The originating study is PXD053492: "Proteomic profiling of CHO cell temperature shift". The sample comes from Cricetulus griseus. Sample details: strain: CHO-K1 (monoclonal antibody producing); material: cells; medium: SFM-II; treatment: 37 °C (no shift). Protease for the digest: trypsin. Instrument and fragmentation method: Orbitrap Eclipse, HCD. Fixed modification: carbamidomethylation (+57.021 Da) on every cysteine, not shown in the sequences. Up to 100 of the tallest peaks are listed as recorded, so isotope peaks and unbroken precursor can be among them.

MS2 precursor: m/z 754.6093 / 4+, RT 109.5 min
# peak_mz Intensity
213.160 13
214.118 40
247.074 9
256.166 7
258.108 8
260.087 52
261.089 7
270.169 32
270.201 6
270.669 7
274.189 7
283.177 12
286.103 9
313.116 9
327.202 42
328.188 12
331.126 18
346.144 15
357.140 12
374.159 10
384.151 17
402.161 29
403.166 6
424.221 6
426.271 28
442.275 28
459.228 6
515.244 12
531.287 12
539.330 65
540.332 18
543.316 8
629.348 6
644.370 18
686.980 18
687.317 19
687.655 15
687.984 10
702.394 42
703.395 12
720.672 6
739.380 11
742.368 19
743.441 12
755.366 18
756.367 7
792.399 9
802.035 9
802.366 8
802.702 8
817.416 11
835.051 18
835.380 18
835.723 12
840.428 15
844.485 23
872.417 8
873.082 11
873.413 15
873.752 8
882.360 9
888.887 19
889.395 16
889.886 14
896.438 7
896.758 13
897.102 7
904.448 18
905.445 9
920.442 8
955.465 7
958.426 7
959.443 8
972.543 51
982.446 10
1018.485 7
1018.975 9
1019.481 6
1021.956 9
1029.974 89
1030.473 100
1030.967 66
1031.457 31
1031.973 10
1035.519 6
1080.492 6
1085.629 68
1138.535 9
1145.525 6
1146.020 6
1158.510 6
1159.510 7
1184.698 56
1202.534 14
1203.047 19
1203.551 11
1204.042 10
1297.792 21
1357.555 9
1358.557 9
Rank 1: SGDAAIVDMVPGKPM[+15.9949]YVESFSDYPPLGR via the M+1 peak 0.90
Modifications: oxidation on M15 | Theoretical neutral mass: 3013.4201 Da | Share of listed intensity explained: 28% | Order not fixed by the main ion series: S1-D3, V7-V10, P11-E18, P25-R28
Ion assignments: 256.17 = internal AAI, 258.11 = internal DAA, 260.09 = b3, 261.09 = b3 iso1, 270.17 = y5++, 270.67 = y5++ iso1, 283.18 = internal PGK, 313.12 = b4-H2O, 328.19 = internal IVD, 331.13 = b4, 346.14 = internal VDM, 384.15 = b5-H2O, 402.16 = b5, 403.17 = b5 iso1, 442.28 = y4, 459.23 = internal IVDM, 515.24 = b6, 539.33 = y5, 540.33 = y5 iso1, 702.39 = y6, 703.40 = y6 iso1, 817.42 = y7, 904.45 = y8, 905.45 = y8 iso1, 959.44 = b10, 982.45 = b19++, 1138.54 = y10